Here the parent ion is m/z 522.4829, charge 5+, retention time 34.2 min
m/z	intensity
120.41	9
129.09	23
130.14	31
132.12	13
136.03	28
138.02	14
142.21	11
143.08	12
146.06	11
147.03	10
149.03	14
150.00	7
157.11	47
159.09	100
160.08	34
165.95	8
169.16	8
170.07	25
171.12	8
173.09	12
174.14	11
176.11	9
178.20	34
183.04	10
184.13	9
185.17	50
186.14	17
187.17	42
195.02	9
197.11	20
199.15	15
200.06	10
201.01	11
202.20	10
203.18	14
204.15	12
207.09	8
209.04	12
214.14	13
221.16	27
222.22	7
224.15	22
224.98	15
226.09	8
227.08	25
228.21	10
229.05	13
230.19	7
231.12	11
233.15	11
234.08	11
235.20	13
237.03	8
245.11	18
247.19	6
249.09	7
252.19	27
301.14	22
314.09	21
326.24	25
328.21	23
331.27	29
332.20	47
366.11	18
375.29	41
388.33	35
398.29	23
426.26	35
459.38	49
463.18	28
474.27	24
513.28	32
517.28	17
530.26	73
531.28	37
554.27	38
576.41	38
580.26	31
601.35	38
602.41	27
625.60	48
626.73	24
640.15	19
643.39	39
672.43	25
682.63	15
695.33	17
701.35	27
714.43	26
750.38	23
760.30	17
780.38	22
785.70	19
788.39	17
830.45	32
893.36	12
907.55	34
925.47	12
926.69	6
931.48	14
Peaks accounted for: y3 375.29 | y4 474.27 | b4 398.29 | b5²⁺ 249.09 | b7 788.39 | b8 925.47 | b10²⁺ 576.41 | b12²⁺ 682.63 | y1-H2O 157.11 | b2-H2O 252.19 | a1 129.09 | b11²⁺ or b6 625.60 | imm. Y 136.03
Candidates:
* RLAGVQYHPEVLHSPHGQQVLSR (confidence 0.99)
Calculated monoisotopic mass: 2607.3782 Da
Explained intensity: 16%
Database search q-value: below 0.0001
Species: Mycolicibacterium smegmatis
Neutral mass: 2607.378 Da
Order not shown by the fragments: R1-G4, Q6-Y7, P9-E10, V11-L12, H13-Q19, L21-R23

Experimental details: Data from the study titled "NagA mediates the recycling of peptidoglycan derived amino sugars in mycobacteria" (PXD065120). The sample comes from Mycolicibacterium smegmatis. Sample conditions: material: whole cells; medium: Middlebrook 7H9; time: mid-exponential phase (OD600 0.8); genotype: nagA deletion mutant. The peptides come from proteins digested with trypsin. Instrument of acquisition: Orbitrap Fusion. Low-resolution MS/MS; allow 0.5 m/z on fragment masses.